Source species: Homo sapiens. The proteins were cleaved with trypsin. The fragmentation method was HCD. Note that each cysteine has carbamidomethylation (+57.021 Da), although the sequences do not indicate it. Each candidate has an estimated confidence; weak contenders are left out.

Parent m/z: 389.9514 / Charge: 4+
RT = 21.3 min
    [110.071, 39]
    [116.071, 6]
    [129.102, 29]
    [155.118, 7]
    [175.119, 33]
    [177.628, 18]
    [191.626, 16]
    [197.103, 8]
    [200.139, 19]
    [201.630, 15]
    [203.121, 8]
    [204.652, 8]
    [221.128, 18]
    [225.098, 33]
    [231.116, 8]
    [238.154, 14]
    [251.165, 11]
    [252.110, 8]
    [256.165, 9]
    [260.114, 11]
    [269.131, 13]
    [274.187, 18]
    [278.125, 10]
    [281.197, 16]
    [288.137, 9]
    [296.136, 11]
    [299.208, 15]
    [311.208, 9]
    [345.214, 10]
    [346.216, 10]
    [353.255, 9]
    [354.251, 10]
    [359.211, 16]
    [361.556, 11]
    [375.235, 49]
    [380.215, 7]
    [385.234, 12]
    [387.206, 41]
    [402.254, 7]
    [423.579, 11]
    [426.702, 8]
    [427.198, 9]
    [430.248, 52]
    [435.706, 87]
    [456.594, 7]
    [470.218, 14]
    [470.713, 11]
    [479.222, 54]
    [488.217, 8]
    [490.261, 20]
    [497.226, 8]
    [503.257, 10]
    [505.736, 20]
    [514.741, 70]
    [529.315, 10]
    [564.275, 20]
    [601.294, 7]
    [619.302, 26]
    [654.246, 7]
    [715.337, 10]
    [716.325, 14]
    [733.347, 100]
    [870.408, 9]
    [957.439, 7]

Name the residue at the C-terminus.
Arginine, R.

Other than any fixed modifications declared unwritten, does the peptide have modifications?
None to report.

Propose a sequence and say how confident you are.
AKVMVASHNEDTVR
Confidence in the match: 99%
Also possible: nothing close

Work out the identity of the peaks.
175.119 = y1 +R, 274.187 = y2 +V, 375.235 = y3 +T, 490.261 = y4 +D, 619.302 = y5 +E, 733.347 = y6 +N, 870.408 = y7 +H, 435.706 = y7²⁺, 957.439 = y8 +S, 479.222 = y8²⁺, 514.741 = y9²⁺ +A, 564.275 = y10²⁺ +V, 200.139 = b2 +AK, 299.208 = b3 +V, 430.248 = b4 +M, 529.315 = b5 +V, 601.294 = y5-H2O, 715.337 = y6-H2O, 716.325 = y6-NH3, 426.702 = y7-H2O²⁺, 427.198 = y7-NH3²⁺, 470.218 = y8-H2O²⁺, 470.713 = y8-NH3²⁺, 505.736 = y9-H2O²⁺, 281.197 = b3-H2O, 402.254 = a4, 197.103 = int SH-CO, 203.121 = int VM-CO, 225.098 = int SH, 231.116 = int VM, 252.110 = int HN, 278.125 = int ASH-H2O, 296.136 = int ASH, 359.211 = int KVM, 110.071 = Imm-H

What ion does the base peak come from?
That peak, m/z 733.347, is y6: the last 6 residues (NEDTVR), charge 1+.